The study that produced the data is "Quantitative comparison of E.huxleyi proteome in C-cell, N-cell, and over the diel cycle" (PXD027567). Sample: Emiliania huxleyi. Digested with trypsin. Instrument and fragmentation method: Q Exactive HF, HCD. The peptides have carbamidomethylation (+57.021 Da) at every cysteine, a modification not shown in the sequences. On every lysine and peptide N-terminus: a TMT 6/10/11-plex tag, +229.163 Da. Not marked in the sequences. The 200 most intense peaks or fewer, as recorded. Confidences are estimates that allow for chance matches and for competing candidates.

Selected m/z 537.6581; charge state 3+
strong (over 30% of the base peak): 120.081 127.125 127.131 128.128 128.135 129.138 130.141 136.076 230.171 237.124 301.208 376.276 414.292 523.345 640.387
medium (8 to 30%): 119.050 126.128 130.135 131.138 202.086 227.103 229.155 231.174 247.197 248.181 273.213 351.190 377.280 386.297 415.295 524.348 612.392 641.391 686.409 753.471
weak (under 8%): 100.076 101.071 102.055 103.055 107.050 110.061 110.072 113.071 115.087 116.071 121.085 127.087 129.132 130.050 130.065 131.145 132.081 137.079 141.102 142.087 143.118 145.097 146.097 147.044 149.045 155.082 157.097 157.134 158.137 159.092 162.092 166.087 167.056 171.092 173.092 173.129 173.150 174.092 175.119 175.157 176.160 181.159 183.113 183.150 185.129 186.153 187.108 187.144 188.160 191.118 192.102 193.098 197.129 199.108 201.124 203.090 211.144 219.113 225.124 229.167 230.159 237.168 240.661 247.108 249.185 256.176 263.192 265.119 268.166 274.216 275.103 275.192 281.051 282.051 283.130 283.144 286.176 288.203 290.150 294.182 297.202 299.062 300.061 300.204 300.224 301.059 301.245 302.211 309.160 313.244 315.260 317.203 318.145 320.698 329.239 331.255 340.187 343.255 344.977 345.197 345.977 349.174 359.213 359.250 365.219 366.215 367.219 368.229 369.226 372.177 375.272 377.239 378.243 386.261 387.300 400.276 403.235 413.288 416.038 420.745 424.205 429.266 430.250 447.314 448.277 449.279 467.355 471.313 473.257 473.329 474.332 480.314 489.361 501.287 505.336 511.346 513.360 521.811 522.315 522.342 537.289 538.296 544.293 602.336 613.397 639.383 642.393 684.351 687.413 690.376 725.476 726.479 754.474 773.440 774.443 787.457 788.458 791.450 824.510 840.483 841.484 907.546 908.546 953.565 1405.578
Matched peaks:
  376.276 y1
  523.345 y2
  686.409 y3
  787.457 y4
  301.208 b1
  414.292 b2
  511.346 b3
  640.387 b4
  753.471 b5
  824.510 b6
  359.250 y1-NH3
  505.336 y2-H2O
  840.483 y5-H2O
  420.745 y5-H2O++
  953.565 y6-H2O
  907.546 b7-H2O
  273.213 a1
  386.297 a2
  612.392 a4
  725.476 a5
  145.097 AT-CO internal
  155.082 AT-H2O internal
  157.134 LA-CO internal
  173.092 AT internal
  183.150 LP-CO internal
  185.129 LA internal
  199.108 PE-CO internal
  211.144 LP internal
  227.103 PE internal
  237.124 TY-CO internal
  247.108 TY-H2O internal
  265.119 TY internal
  268.166 LAT-H2O internal
  286.176 LAT internal
  340.187 LPE internal
  102.055 E immonium
  120.081 F immonium
  136.076 Y immonium
  230.171 intact tag
  126.128 reporter
  127.125 reporter
  127.131 reporter
  128.128 reporter
  128.135 reporter
  129.132 reporter
  129.138 reporter
  130.135 reporter
  130.141 reporter
  131.138 reporter
  131.145 reporter
  121.085 F immonium isotope
  137.079 Y immonium isotope
  231.174 intact tag isotope
  274.216 a1 isotope
  302.211 b1 isotope
  377.280 y1 isotope
  387.300 a2 isotope
  415.295 b2 isotope
  524.348 y2 isotope
  613.397 a4 isotope
  641.391 b4 isotope
  642.393 b4 2nd isotope
  687.413 y3 isotope
  726.479 a5 isotope
  754.474 b5 isotope
  788.458 y4 isotope
  841.484 y5-H2O isotope
  908.546 b7-H2O isotope
Proposed sequence: ALPELATYFK (prob. 0.99)
PTMs: only the fixed ones | Molecular formula: C72[13C]8H125N13[15N]2O19 | Calculated mass: 1609.9485 Da | Precursor error: +2.4 ppm | Share of listed intensity explained: 77% | Cleavages seen: 9 of 9 | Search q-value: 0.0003 | Measured neutral mass: 1609.952 Da | Order taken from the database: none